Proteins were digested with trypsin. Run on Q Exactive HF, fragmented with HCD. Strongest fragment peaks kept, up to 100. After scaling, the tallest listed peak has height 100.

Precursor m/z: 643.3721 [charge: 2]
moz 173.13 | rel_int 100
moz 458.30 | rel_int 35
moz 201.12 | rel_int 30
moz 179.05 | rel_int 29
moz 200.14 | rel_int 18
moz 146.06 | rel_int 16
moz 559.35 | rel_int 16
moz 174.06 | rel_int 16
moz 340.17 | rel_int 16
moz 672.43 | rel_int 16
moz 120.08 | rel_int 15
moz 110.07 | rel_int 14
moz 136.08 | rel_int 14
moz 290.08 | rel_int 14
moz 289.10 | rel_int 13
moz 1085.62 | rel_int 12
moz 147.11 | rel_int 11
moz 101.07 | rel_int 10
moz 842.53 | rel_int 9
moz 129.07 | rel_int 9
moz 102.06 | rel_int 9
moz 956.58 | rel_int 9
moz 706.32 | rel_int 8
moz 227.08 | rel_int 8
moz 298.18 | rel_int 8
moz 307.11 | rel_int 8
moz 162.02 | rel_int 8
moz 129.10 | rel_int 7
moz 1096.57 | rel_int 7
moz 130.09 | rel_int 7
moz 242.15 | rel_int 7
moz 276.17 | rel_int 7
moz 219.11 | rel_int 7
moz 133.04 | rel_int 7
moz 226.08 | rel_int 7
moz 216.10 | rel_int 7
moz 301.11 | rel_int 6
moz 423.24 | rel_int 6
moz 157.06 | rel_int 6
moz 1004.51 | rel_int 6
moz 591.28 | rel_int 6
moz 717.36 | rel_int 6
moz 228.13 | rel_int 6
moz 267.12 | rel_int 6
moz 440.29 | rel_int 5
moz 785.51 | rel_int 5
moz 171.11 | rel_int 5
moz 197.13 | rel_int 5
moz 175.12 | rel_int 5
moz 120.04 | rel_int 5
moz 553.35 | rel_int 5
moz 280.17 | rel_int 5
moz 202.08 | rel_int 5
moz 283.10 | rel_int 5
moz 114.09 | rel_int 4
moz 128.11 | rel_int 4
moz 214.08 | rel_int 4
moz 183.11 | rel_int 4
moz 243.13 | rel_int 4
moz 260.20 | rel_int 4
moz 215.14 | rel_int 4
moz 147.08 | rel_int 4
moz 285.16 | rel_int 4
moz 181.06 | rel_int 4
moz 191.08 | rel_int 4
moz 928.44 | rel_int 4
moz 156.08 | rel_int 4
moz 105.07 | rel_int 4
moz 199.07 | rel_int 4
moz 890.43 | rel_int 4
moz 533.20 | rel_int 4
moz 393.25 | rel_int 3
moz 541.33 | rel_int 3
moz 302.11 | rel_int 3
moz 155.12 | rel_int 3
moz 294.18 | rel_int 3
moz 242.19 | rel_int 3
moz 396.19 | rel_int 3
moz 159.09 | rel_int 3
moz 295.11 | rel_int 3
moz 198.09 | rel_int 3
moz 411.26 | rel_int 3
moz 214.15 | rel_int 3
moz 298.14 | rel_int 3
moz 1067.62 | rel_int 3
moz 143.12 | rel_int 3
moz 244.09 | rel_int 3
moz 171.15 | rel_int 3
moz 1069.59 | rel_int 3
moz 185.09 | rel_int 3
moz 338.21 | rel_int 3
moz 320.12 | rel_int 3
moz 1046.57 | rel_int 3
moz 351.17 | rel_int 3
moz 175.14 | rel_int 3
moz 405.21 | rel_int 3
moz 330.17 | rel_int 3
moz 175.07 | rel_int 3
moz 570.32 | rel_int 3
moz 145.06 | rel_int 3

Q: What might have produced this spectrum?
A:
- SIENGLLTPTLK - 99%

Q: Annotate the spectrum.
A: 102.06: imm(E), 129.10: y1-H2O, 130.09: y1-NH3, 147.11: y1, 173.13: a2, 183.11: b2-H2O, 201.12: b2, 242.19: y2-H2O, 260.20: y2, 283.10: int ENG-H2O, 285.16: int NGL, 301.11: int ENG, 330.17: b3, 440.29: y4-H2O, 458.30: y4, 541.33: y5-H2O, 559.35: y5, 672.43: y6, 785.51: y7, 842.53: y8, 956.58: y9, 1067.62: y10-H2O, 1085.62: y10

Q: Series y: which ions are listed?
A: y1, y2, y4, y5, y6, y7, y8, y9 and y10.